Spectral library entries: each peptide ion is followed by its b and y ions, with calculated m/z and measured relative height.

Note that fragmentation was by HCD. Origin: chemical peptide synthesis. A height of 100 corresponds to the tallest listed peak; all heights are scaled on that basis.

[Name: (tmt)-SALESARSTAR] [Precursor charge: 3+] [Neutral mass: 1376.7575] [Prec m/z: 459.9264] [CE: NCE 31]
No.,mz,rel_int,Ion
1,175.119,43,y1
2,246.156,4,y2
3,295.672,1,y5 2+
4,317.202,4,b1
5,331.191,4,y6 2+
6,347.204,7,y3
7,374.707,100,y7 2+
8,388.239,43,b2
9,434.236,43,y4
10,472.772,18,b7 2+
11,495.770,6,y9 2+
12,501.323,67,b3
13,516.288,7,b8 2+
14,531.289,19,y10 2+
15,566.812,30,b9 2+
16,602.330,82,b10 2+
17,630.366,87,b4
18,717.398,19,b5
19,788.435,6,b6

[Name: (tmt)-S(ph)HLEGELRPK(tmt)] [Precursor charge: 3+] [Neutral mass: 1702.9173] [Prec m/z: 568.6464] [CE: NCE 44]
No.,mz,rel_int,Ion
1,237.168,9,y2 2+
2,315.218,2,y3 2+
3,371.760,45,y4 2+
4,376.276,32,y1
5,397.169,6,b1
6,464.793,19,y6 2+
7,473.328,100,y2
8,529.314,18,y7 2+
9,534.227,2,b2
10,585.856,10,y8 2+
11,654.385,6,y9 2+
12,742.514,5,y4
13,928.578,6,y6
14,1057.620,6,y7
15,1170.704,6,y8

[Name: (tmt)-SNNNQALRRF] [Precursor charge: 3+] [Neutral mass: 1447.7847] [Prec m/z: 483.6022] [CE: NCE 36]
No.,mz,rel_int,Ion
1,166.086,5,y1
2,239.648,2,y3 2+
3,296.190,8,y4 2+
4,317.202,32,b1
5,322.187,18,y2
6,331.708,7,y5 2+
7,395.738,7,y6 2+
8,431.245,92,b2
9,452.759,9,y7 2+
10,509.781,4,y8 2+
11,545.288,100,b3
12,564.310,36,b8 2+
13,566.802,15,y9 2+
14,591.373,3,y4
15,659.331,48,b4
16,787.390,8,b5
17,858.427,5,b6
18,971.511,2,b7

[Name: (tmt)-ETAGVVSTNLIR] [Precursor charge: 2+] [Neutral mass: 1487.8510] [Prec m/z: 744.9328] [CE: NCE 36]
No.,mz,rel_int,Ion
1,175.119,100,y1
2,288.203,13,y2
3,359.213,82,b1
4,401.287,8,y3
5,460.260,40,b2
6,515.330,4,y4
7,531.298,27,b3
8,588.319,42,b4
9,616.378,7,y5
10,687.387,87,b5
11,703.410,18,y6
12,786.456,45,b6
13,802.478,16,y7
14,873.488,12,b7
15,901.547,5,y8
16,958.568,21,y9
17,974.536,5,b8
18,1029.605,18,y10
19,1088.578,18,b9
20,1130.653,32,y11
21,1201.663,10,b10
22,1314.747,8,b11